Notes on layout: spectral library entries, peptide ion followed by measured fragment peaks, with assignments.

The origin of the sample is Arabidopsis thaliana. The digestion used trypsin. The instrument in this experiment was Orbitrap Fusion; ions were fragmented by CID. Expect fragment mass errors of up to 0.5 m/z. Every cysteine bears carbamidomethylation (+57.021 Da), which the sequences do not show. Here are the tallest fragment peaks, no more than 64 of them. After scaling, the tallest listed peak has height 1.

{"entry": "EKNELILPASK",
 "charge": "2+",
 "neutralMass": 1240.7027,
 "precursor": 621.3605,
 "Mz": [240.07, 379.33, 402.37, 430.81, 490.17, 502.40, 506.91, 507.27, 507.85, 508.18, 515.42, 529.35, 542.95, 548.47, 550.15, 559.63, 564.02, 564.34, 564.92, 567.07, 568.09, 582.59, 583.02, 586.02, 586.33, 586.75, 588.26, 592.07, 594.32, 596.28, 599.45, 600.99, 602.85, 603.32, 603.94, 604.84, 605.46, 607.83, 608.73, 611.36, 612.00, 612.49, 612.92, 613.46, 614.57, 653.02, 674.55, 686.81, 690.62, 691.58, 709.43, 710.41, 741.47, 741.88, 764.89, 765.55, 793.67, 839.78, 840.48, 870.62, 904.65, 984.68, 985.80, 1048.88],
 "abundance": [0.11, 0.04, 0.29, 0.03, 0.07, 0.03, 0.12, 0.04, 0.06, 0.05, 0.22, 0.03, 0.03, 0.05, 0.04, 0.06, 0.06, 0.11, 0.10, 0.04, 0.03, 0.09, 0.04, 0.14, 0.11, 0.16, 0.05, 0.05, 0.07, 0.06, 0.07, 0.04, 0.29, 0.17, 0.55, 0.03, 0.08, 0.03, 0.06, 0.06, 0.14, 1.00, 0.44, 0.11, 0.08, 0.03, 0.04, 0.06, 0.05, 0.03, 0.09, 0.04, 0.07, 0.03, 0.03, 0.03, 0.03, 0.08, 0.07, 0.03, 0.06, 0.11, 0.06, 0.03],
 "label": ["", "", "y4+", "", "", "", "", "", "", "", "y5+", "", "", "", "", "", "", "", "", "", "", "", "", "", "", "", "", "", "", "", "", "", "", "", "", "", "", "", "", "", "", "prec-H2O++", "", "", "", "", "", "", "", "", "b6-H2O+", "", "", "", "", "", "", "", "b7+", "y8+", "", "y9+", "y9+ M+1", ""]}
Conf.: very high, 99%